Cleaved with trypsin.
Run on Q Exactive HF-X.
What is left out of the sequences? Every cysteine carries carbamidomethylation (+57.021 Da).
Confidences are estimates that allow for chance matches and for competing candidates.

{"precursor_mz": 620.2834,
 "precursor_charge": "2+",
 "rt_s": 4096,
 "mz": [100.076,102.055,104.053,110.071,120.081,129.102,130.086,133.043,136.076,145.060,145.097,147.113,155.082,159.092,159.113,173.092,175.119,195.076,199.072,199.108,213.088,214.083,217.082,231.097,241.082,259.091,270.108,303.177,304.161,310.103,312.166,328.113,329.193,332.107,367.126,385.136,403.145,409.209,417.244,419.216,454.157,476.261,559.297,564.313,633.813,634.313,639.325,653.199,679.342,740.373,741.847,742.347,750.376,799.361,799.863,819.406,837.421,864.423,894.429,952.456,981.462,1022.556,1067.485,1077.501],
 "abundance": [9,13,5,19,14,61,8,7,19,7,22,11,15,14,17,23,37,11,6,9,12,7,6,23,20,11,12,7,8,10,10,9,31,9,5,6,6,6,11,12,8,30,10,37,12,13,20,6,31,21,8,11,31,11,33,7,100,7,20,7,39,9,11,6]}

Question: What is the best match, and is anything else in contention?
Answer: EESGSADFLER
Probability correct: 0.90

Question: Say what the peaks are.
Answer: 981.462: y9 | 564.313: y4 | 175.119: y1 | 750.376: y6 | 679.342: y5 | 231.097: a2 | 241.082: b2-H2O | 894.429: y8 | 120.081: immonium F | 102.055: a1 | 259.091: b2 | 417.244: y3 | 328.113: b3-H2O | 304.161: y2 | 819.406: y7-H2O | 145.060: int SG | 385.136: b4-H2O | 199.072: int ES-H2O | 403.145: b4 | 217.082: int ES

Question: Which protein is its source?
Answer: Sorting nexin-2 (DPMN_100729, A0A9D4LGF3, Dreissena polymorpha), residues 223 to 233.

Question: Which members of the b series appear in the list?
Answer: b2 and b4.